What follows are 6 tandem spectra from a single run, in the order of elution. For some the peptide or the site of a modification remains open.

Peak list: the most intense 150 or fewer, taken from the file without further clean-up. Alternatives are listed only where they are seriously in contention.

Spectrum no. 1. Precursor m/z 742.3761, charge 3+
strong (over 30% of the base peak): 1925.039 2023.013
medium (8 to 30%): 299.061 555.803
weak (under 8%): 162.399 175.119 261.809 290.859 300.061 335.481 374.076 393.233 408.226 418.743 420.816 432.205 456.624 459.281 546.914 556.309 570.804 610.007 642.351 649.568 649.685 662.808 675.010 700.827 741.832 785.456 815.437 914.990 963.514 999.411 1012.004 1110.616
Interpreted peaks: 1925.039: y19-H3PO4+, 2023.013: y19+, 555.803: y11++, 675.010: y19+++, 815.437: y16-H3PO4++, 1012.004: y19++, 1110.616: y11+, 785.456: y8+, 556.309: y11++ isotope, 393.233: y8++, 175.119: y1+
Suggested sequence: TTPPTQKPPS[Phospho]PPMPGKGTIGR
How sure: highly likely
Mods: phosphorylation on S10
Monoisotopic mass: 2224.1075 Da
Mass error: -0.5 ppm

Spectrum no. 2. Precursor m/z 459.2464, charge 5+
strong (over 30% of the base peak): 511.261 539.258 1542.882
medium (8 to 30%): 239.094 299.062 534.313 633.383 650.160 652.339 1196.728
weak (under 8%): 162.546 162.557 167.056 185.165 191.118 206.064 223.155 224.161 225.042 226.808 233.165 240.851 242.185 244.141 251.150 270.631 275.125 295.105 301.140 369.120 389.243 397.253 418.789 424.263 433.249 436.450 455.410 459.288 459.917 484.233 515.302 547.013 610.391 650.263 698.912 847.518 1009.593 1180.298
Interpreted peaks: 539.258: b5-H3PO4+, 1542.882: y13+, 652.339: b6-H3PO4+, 1196.728: y10+, 633.383: y5+, 534.313: y4+, 251.150: internal HI, 397.253: y3+, 847.518: y7+, 223.155: internal HI-CO, 244.141: b2+, 424.263: y7++, 484.233: internal FAQH, 275.125: internal HH, 242.185: y2-H2O+
Suggested sequence: RSPS[Phospho]ELFAQHIVTIVHHIK
How sure: more likely than not
Competing matches: RS[Phospho]PSELFAQHIVTIVHHIK - less likely
The doubt is over which residue is modified.

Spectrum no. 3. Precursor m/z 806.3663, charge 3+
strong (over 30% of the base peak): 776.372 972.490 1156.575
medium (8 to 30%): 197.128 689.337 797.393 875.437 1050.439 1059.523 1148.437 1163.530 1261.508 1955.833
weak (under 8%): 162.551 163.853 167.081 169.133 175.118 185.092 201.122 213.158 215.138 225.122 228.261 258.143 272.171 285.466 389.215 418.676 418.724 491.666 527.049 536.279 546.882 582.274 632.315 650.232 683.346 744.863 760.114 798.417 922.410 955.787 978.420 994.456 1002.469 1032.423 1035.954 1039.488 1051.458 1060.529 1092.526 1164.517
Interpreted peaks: 972.490: y9+, 1156.575: y11+, 776.372: y7+, 1163.530: b11-H3PO4+, 1261.508: b11+, 875.437: y8+, 1050.439: b10-H3PO4+, 197.128: internal PV, 1059.523: y10+, 689.337: y6+, 683.346: y13-H2O++, 632.315: y5+, 1035.954: y19-NH3++, 169.133: internal PV-CO, 272.171: y2+, 185.092: internal PS, 582.274: b11-H3PO4++, 175.118: y1+, 201.122: b2+, 167.081: internal PS-H2O, 1060.529: y10+ isotope
Suggested sequence: SIEDLHGDS[Phospho]NLPSPVSGC[Carbamidomethyl]SIPR
How sure: more likely than not
Competing matches: S[Phospho]IEDLHGDSNLPSPVSGC[Carbamidomethyl]SIPR - less likely
The doubt is over which residue is modified.

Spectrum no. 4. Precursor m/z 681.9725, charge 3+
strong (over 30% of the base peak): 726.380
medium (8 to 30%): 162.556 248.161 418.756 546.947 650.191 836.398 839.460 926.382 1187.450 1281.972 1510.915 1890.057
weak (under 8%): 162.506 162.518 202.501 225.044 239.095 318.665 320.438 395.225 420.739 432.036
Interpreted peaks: 726.380: y6+, 839.460: y7+, 1187.450: b11-H2O+, 248.161: y2+, 395.225: y3+
Suggested sequence: TDSRS[Phospho]PGSSSYLPSFFTK
How sure: less likely
Competing matches: TDS[Phospho]RSPGSSSYLPSFFTK - less likely; TDSRSPGSS[Phospho]SYLPSFFTK - less likely; TDSRSPGS[Phospho]SSYLPSFFTK - less likely
The doubt is over which residue is modified.

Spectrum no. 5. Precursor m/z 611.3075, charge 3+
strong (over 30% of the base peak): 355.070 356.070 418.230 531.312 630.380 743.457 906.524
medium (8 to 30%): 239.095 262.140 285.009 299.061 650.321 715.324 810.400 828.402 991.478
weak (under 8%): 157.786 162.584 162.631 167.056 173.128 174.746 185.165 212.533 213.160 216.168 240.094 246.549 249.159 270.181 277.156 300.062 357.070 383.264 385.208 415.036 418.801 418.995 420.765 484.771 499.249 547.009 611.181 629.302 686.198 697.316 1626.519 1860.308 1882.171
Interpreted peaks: 630.380: y6+, 531.312: y5+, 418.230: y4+, 743.457: y7+, 906.524: y8+, 991.478: b10-H3PO4+, 262.140: y2+, 715.324: b8-H3PO4+, 828.402: b9-H3PO4+, 249.159: internal LY-CO, 277.156: internal LY, 213.160: internal LV, 185.165: internal LV-CO, 499.249: b6-H3PO4+, 385.208: internal LGVD, 383.264: internal LVLG, 270.181: internal VLG
Suggested sequence: S[Phospho]LSTAGESLYLVLGVDK
How sure: about even
Competing matches: SLS[Phospho]TAGESLYLVLGVDK - less likely; SLST[Phospho]AGESLYLVLGVDK - less likely; SLSTAGES[Phospho]LYLVLGVDK - less likely
The doubt is over which residue is modified.

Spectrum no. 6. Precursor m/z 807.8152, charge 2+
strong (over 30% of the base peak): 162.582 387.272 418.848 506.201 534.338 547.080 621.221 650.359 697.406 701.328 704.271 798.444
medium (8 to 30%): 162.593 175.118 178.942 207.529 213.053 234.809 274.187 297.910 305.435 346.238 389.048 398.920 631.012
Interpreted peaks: 534.338: y4+, 798.444: y6+, 697.406: y5+, 387.272: y3+, 274.187: y2+, 175.118: y1+
Suggested sequence: [Gln->pyro-Glu]-QQS[Phospho]S[Phospho]QDTYFIVR
How sure: almost certain
Mods: cyclisation to pyroglutamate on the N-terminus, phosphorylation on S3 and phosphorylation on S4
Monoisotopic mass: 1613.6164 Da
Mass error: -0.4 ppm
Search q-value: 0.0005

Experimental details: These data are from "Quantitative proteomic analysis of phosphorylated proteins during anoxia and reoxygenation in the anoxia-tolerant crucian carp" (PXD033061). The biological material was derived from Carassius carassius. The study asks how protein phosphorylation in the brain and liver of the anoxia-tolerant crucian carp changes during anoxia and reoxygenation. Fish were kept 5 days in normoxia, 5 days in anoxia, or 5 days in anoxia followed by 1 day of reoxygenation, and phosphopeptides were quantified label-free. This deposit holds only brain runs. Sample conditions: material: brain; extract: phosphopeptides (TiO2 enrichment). The sample was digested using trypsin. These spectra were measured on Q Exactive.